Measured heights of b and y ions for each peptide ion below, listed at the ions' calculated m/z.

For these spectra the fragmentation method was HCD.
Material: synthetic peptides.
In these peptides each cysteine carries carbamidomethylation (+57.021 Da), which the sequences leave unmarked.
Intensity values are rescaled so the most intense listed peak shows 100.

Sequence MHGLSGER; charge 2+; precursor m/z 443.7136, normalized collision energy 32
<peaks>
755.379	13 y7
618.321	100 y6
583.266	3 b6
561.299	11 y5
448.215	11 y4
378.193	58 y7^2
361.183	3 y3
326.128	6 b3
269.107	49 b2
175.119	12 y1
</peaks>

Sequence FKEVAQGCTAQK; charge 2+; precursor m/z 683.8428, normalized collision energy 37
<peaks>
1092.514	39 b10
1091.515	73 y10
962.472	58 y9
863.404	100 y8
792.367	32 y7
703.377	6 b6
664.308	91 y6
610.309	10 y11^2
607.287	24 y5
575.319	9 b5
504.282	18 b4
447.256	33 y4
405.213	89 b3
346.208	29 y3
276.171	82 b2
275.171	29 y2
147.113	24 y1
</peaks>

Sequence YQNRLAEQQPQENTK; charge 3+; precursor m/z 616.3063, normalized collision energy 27
<peaks>
1131.554	12 b9
1101.517	2 y9
1003.496	17 b8
972.474	3 y8
875.437	20 b7
844.416	6 y7
842.424	6 y14^2
778.395	23 y13^2
746.394	13 b6
721.373	1 y12^2
716.357	100 y6
675.357	5 b5
619.305	4 y5
566.281	21 b9^2
562.273	3 b4
502.251	21 b8^2
491.246	5 y4
486.741	2 y8^2
438.222	7 b7^2
373.701	2 b6^2
362.203	3 y3
358.682	32 y6^2
338.182	1 b5^2
292.129	10 b2
248.160	1 y2
147.113	1 y1
</peaks>

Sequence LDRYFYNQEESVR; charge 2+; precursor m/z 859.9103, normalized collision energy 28
<peaks>
1544.702	5 b12
1445.633	3 b11
1358.601	7 b10
1334.601	13 y10
1229.559	8 b9
1171.538	9 y9
1100.516	2 b8
1024.469	11 y8
972.457	4 b7
861.406	9 y7
858.414	5 b6
803.368	3 y12^2
747.363	4 y6
745.855	100 y11^2
723.320	1 b11^2
695.351	3 b5
679.804	2 b10^2
619.305	3 y5
615.283	1 b9^2
548.283	2 b4
490.262	12 y4
385.219	11 b3
361.219	13 y3
274.187	2 y2
229.118	2 b2
175.119	17 y1
</peaks>